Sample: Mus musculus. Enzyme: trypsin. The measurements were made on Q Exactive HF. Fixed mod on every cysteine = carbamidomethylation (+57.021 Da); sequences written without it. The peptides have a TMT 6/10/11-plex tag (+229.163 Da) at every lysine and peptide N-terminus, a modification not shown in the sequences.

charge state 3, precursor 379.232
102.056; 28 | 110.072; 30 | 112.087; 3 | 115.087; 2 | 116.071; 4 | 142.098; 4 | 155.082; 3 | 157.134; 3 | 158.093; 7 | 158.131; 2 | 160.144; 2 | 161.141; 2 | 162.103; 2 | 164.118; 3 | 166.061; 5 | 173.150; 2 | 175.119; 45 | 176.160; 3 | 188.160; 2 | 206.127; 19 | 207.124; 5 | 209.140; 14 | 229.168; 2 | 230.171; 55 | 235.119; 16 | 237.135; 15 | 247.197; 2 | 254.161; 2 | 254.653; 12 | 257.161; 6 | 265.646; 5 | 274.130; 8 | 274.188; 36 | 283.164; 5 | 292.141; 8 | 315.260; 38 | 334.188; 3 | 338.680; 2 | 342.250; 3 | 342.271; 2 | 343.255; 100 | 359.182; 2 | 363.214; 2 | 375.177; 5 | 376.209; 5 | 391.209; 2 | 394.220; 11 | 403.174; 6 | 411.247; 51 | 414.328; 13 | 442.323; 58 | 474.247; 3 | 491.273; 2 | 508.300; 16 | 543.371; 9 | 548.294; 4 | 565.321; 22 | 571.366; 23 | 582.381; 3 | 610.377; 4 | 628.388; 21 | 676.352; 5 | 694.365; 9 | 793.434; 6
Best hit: LVEGPHVR (confidence 99%)
Mods: only the fixed ones
Elemental formula: C48[13C]4H87N14[15N]O13
Monoisotopic mass: 1134.6712 Da
Explained intensity: 89%
Backbone bonds with an ion: 7 of 7
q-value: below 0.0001
Organism: Mus musculus
Measured neutral mass: 1134.674 Da
Fragment matches:
ion	m/z
y1	175.119
y2	274.188
y3	411.247
y3(2+)	206.127
y4	508.300
y4(2+)	254.653
y5	565.321
y5(2+)	283.164
y6	694.365
y7	793.434
b1	343.255
b2	442.323
b3	571.366
b4	628.388
y1-NH3	158.093
y2-NH3	257.161
y3-NH3	394.220
y4-NH3	491.273
y5-NH3	548.294
y6-H2O	676.352
y6-H2O(2+)	338.680
b4-H2O	610.377
a1	315.260
a2	414.328
a3	543.371
int GP	155.082
int PH-CO	207.124
int HV-CO	209.140
int PH	235.119
int HV	237.135
int GPH	292.141
int PHV	334.188
int GPHV	391.209
imm. E	102.056
imm. H	110.072
imm. R-NH3	112.087
whole tag	230.171